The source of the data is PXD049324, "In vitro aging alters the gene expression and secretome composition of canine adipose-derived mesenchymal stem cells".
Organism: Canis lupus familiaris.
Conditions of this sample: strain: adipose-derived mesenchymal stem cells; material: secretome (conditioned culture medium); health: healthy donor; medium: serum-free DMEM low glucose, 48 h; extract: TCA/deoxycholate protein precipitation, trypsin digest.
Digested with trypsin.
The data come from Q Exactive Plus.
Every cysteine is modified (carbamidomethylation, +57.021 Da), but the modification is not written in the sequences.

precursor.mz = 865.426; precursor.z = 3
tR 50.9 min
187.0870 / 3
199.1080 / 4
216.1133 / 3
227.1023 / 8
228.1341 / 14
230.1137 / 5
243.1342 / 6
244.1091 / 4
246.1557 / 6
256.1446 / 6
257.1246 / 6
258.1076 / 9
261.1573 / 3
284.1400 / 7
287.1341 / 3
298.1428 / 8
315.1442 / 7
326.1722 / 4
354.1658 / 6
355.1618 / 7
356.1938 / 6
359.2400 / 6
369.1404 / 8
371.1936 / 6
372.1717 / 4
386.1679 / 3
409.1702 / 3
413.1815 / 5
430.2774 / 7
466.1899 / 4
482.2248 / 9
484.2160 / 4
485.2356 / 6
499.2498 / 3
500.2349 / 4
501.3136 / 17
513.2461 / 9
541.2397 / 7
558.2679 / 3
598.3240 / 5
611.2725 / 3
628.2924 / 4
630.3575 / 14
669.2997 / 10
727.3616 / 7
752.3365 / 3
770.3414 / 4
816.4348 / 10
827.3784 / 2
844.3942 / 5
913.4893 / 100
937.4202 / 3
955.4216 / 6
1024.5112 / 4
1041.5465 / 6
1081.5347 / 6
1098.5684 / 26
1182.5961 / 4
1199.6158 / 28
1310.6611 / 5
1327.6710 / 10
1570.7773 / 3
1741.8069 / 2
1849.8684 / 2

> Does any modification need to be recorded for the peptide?
No, nothing to report.

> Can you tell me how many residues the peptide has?
The peptide is 23 residues long.

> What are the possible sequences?
VQQELEPEAGWQTGQPWEAALAR, 99%

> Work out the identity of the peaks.
y2+ +AR: 246.1557
y3+ +L: 359.2400
y4+ +A: 430.2774
y5+ +A: 501.3136
y6+ +E: 630.3575
y7+ +W: 816.4348
y8+ +P: 913.4893
y9+ +Q: 1041.5465
y10+ +G: 1098.5684
y11+ +T: 1199.6158
y12+ +Q: 1327.6710
y14+ +GW: 1570.7773
b2+ +VQ: 228.1341
b3+ +Q: 356.1938
b4+ +E: 485.2356
b5+ +L: 598.3240
b6+ +E: 727.3616
y11-NH3+: 1182.5961
internal-EP-CO: 199.1080
internal-GW-CO: 216.1133
internal-EP: 227.1023
internal-QT: 230.1137
internal-EL: 243.1342
internal-GW: 244.1091
internal-PW-CO: 256.1446
internal-QQ: 257.1246
internal-QE: 258.1076
internal-PW: 284.1400
internal-QTG: 287.1341
internal-WQ: 315.1442
internal-PEAG: 355.1618
internal-QEL: 371.1936
internal-QQE: 386.1679
internal-PWE: 413.1815
internal-PWEA: 484.2160
internal-QQEL: 499.2498
internal-QELE: 500.2349
internal-QPWE: 541.2397
internal-PEAGWQ: 669.2997

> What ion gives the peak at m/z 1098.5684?
It is y10+ at m/z 1098.5684: the last 10 residues (GQPWEAALAR), charge 1+.

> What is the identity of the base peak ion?
That's y8+ at m/z 913.4893, in other words the last 8 residues (PWEAALAR), charge 1+.

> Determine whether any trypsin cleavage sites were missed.
It has none.